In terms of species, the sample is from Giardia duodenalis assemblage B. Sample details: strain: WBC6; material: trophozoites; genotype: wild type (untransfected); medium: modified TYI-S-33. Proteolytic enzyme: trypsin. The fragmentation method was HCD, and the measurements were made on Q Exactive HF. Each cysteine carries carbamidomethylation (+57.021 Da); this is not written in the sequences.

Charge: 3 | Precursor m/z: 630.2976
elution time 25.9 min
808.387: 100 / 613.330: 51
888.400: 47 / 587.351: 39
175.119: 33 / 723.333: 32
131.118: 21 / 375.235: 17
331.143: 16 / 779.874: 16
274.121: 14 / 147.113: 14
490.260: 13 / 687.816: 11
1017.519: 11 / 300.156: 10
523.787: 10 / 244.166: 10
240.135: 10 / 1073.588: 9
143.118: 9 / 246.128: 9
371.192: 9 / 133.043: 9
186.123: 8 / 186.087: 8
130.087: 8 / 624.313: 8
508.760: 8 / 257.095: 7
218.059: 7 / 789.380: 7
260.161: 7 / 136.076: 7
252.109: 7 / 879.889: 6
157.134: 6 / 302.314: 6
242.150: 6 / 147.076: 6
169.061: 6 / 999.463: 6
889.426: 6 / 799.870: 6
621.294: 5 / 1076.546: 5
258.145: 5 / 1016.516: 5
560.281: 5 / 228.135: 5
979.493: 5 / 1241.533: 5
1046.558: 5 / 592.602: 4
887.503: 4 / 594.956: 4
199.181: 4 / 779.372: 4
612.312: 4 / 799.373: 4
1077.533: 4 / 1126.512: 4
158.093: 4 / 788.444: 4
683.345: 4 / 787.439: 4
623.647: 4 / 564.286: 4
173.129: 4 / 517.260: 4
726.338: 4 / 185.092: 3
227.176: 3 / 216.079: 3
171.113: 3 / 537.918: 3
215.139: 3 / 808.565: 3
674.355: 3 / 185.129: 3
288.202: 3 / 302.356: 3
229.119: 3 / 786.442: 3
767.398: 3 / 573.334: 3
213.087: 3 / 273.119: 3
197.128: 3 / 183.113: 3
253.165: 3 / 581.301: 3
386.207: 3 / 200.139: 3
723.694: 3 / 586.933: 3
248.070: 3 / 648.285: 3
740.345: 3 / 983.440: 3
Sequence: ICGLADNEARPSDDLSR
Assignment confidence: 99%
Other candidates: none
Modified residues: only the fixed ones; Formula: C75H125N25O30S; Monoisotopic mass: 1887.8745 Da; Precursor error: -1.9 ppm; Bond coverage: 10 of 16; Observed mass: 1887.871 Da; Order not fixed by the main ion series: D6-E8, A9-R10, P11-D13, L15-S16
Labelled peaks:
* 175.119 = y1+
* 375.235 = y3+
* 490.260 = y4+
* 789.380 = y7+
* 1016.516 = y9+
* 508.760 = y9++
* 687.816 = y12++
* 723.333 = y13++
* 779.874 = y14++
* 808.387 = y15++
* 888.400 = y16++
* 592.602 = y16+++
* 274.121 = b2+
* 331.143 = b3+
* 158.093 = y1-NH3+
* 621.294 = y11-H2O++
* 799.373 = y15-H2O++
* 799.870 = y15-NH3++
* 879.889 = y16-NH3++
* 246.128 = a2+
* 143.118 = internal GL-CO
* 157.134 = internal LA-CO
* 171.113 = internal GL
* 185.092 = internal PS
* 185.129 = internal LA
* 218.059 = internal CG
* 229.119 = internal DL
* 242.150 = internal GLA
* 300.156 = internal LAD
* 133.043 = immonium C(cam)